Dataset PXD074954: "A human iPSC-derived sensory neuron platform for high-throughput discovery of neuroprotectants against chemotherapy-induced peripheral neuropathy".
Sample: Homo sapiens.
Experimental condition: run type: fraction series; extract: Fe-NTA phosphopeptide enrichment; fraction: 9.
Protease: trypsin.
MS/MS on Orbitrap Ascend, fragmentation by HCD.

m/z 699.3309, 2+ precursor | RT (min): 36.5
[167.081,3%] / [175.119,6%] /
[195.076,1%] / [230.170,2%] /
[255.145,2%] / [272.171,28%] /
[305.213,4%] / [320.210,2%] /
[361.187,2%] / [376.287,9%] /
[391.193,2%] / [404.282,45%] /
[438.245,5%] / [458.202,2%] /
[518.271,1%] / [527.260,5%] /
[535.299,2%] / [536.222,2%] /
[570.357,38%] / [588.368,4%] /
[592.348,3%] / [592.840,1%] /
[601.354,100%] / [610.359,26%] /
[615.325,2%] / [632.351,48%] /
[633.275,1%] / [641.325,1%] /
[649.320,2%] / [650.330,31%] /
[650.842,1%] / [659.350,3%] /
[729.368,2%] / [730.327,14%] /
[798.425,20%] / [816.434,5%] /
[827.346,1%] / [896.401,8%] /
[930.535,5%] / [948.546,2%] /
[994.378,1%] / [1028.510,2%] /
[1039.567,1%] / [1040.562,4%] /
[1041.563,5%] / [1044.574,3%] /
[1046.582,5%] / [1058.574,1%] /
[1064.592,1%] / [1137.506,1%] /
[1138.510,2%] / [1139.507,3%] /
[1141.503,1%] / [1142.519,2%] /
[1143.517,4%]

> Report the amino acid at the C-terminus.
Arginine [R].

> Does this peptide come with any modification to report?
Yes, the peptide bears a TMTpro tag on the N-terminus, phosphorylation on S3 and phosphorylation on S7.

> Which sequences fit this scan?
[TMTpro]-VPS[Phospho]PPPS[Phospho]PR - secure, 99%

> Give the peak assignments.
y(1) 175.119 | y(2)-NH3 255.145 | y(2) 272.171 | intact tag 305.213 | a(1) 376.287 | b(1) 404.282 | y(4)-H3PO4 438.245 | y(5)-H3PO4 535.299 | y(4) 536.222 | b(3)-H3PO4 570.357 | y(6)-H3PO4 632.351 | y(5) 633.275 | y(6) 730.327 | y(8)-H3PO4 896.401 | y(8) 994.378 | b(7)-H3PO4 1028.510

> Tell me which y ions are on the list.
y1, y2, y4, y5, y6 and y8.

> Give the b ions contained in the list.
b1.

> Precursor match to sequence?
Calc. m/z 699.3312, error -0.4 ppm.